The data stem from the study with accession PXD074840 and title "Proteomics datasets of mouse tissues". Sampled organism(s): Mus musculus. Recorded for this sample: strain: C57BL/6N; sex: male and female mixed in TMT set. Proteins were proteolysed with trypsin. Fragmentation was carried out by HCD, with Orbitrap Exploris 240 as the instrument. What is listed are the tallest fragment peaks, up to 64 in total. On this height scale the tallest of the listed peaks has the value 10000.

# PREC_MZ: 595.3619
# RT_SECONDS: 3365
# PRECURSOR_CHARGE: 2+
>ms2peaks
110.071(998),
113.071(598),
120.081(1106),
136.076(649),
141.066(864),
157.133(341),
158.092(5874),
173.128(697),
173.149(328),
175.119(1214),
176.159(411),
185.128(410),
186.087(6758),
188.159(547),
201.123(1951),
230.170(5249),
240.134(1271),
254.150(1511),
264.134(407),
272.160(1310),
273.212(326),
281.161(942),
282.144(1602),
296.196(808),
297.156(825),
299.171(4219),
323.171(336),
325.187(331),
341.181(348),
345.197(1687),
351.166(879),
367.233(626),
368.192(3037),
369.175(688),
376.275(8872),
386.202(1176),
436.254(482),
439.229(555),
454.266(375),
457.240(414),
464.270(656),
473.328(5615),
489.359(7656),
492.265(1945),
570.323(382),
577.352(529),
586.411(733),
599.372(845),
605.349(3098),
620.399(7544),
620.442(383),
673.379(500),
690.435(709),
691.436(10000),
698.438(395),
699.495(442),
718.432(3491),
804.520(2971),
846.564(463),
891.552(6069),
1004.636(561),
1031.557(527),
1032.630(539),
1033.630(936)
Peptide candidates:
- NALSLAMLK[+229.1629]: 99%
Modified residues: a TMT 6/10/11-plex tag on K9
Error: -0.9 ppm
Intensity explained: 68%
Backbone bonds with an ion: 7 of 8
Protein match: Enoyl-CoA hydratase domain-containing protein 3, mitochondrial (Echdc3, Q9D7J9)
Precursor neutral mass: 1188.709 Da
Peak identities: 157.133: int(AL-CO); 158.092: a2; 173.128: int(LS-CO); 185.128: int(AL); 186.087: b2; 201.123: int(LS); 230.170: whole tag; 254.150: int(ALS-H2O); 272.160: int(ALS); 281.161: b3-H2O; 282.144: b3-NH3; 299.171: b3; 368.192: b4-H2O; 369.175: b4-NH3; 376.275: y1; 386.202: b4; 489.359: y2; 570.323: b6; 620.399: y3; 691.436: y4; 804.520: y5; 891.552: y6; 1004.636: y7